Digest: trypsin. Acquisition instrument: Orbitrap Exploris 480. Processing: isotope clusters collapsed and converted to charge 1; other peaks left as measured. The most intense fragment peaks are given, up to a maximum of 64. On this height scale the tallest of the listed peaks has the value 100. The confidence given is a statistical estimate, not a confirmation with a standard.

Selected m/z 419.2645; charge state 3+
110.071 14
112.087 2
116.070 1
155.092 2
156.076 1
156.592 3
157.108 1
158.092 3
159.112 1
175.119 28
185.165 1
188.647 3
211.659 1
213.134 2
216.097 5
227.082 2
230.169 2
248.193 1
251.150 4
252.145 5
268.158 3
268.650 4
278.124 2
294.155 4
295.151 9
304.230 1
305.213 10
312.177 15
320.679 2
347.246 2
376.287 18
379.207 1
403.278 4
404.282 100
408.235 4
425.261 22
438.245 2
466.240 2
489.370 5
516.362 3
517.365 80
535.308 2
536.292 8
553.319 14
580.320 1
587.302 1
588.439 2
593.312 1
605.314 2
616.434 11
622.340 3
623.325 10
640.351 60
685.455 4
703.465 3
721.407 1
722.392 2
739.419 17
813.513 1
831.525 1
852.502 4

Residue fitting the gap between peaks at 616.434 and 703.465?
With a residue mass of 87.032, serine (S) matches the gap of 87.031.

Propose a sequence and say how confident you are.
[TMTpro]-VIVSQLHR
Match confidence: 0.99
Next best: none in contention

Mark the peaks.
b1 (404.28); b2 (517.37); y5 (640.35); y1 (175.12); y3 (425.26); a1 (376.29); y6 (739.42); y2 (312.18); y4 (553.32); immonium H (110.07); b3 (616.43); tag ion (305.21); y5-17 (623.33); y2-17 (295.15); y4-17 (536.29); a2 (489.37); int. SQ (216.10); y4-17^2+ (268.65); int. LH (251.15); b4-18 (685.46); y7 (852.50); y3-17 (408.24); y2^2+ (156.59); y5-18 (622.34); y1-17 (158.09); b4 (703.47); y5^2+ (320.68); y4-18 (535.31); y3^2+ (213.13); int. SQLH (466.24); y6-17 (722.39); a3 (588.44); immonium R-17 (112.09); b5 (831.53); y1-18 (157.11); y6-18 (721.41); b5-18 (813.51); int. QLH (379.21)

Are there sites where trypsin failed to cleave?
No missed sites.